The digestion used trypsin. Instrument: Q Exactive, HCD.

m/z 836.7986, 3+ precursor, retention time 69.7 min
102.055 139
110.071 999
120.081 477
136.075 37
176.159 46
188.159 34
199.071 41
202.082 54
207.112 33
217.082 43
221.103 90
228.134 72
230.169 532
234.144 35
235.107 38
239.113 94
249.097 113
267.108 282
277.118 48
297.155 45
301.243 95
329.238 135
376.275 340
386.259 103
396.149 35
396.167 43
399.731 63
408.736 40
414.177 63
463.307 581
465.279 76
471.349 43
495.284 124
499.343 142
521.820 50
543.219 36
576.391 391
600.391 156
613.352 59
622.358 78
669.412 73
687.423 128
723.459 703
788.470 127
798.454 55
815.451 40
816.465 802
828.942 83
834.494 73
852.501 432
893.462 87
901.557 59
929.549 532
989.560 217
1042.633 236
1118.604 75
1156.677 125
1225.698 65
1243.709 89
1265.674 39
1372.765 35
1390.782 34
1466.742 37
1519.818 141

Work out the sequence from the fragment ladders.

The precursor at m/z 836.7986 with charge 3+ has a neutral mass of 2507.374 Da.

Beginning at water plus a proton (19.018), read the y ions from the C-terminus:
y1 376.275: +357.257 = K(+229.16)
y2 463.307: +87.032 = S
y3 576.391: +113.084 = L/I
y4 723.459: +147.068 = F
y5 852.501: +129.042 = E
y6 989.560: +137.059 = H
y7 1118.604: +129.044 = E
y8 1265.674: +147.070 = F
y10 1466.742: +201.068 = a gap (could be N + S, in either order)
Subtracting the last y ion from MH+: 1041.64 = an open gap

b ladder, read from the N-terminal end, beginning with a proton (1.007):
b1 329.238: +328.231 = V with the terminal +229.16
b2 386.259: +57.021 = G
b3 499.343: +113.084 = L/I
b4 600.391: +101.048 = T
b5 687.423: +87.032 = S
b6 816.465: +129.042 = E
b7 929.549: +113.084 = L/I
b8 1042.633: +113.084 = L/I
b9 1156.677: +114.044 = N
b10 1243.709: +87.032 = S
b11 1390.782: +147.073 = F
b12 1519.818: +129.036 = E

Result: (+229.16)-VGLTSEILNSFEHEFLSK(+229.16), 2507.368 Da (calculated). The masses do not tell L from I, so that choice is not read from the ladders.

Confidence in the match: 99%
Matched peaks: immonium E (102.055) | immonium H (110.071) | immonium F (120.081) | internal SE-H2O (199.071) | internal NS (202.082) | internal SF-CO (207.112) | internal SE (217.082) | internal LN (228.134) | whole tag (230.169) | internal SF (235.107) | internal EH-CO (239.113) | internal EH-H2O (249.097) | internal EH (267.108) | internal FE (277.118) | a1 (301.243) | b1 (329.238) | y1 (376.275) | b2 (386.259) | internal EHE (396.149) | internal FEH-H2O (396.167) | internal FEH (414.177) | y2 (463.307) | a3 (471.349) | y6++ (495.284) | b3 (499.343) | internal FEHE (543.219) | y3 (576.391) | b4 (600.391) | b5-H2O (669.412) | b5 (687.423) | y4 (723.459) | a6 (788.470) | b6-H2O (798.454) | b6 (816.465) | b13++ (828.942) | y5-H2O (834.494) | y5 (852.501) | b14++ (893.462) | a7 (901.557) | b7 (929.549) | y6 (989.560) | b8 (1042.633) | y7 (1118.604) | b9 (1156.677) | b10-H2O (1225.698) | b10 (1243.709) | y8 (1265.674) | b11-H2O (1372.765) | b11 (1390.782) | y10 (1466.742) | b12 (1519.818)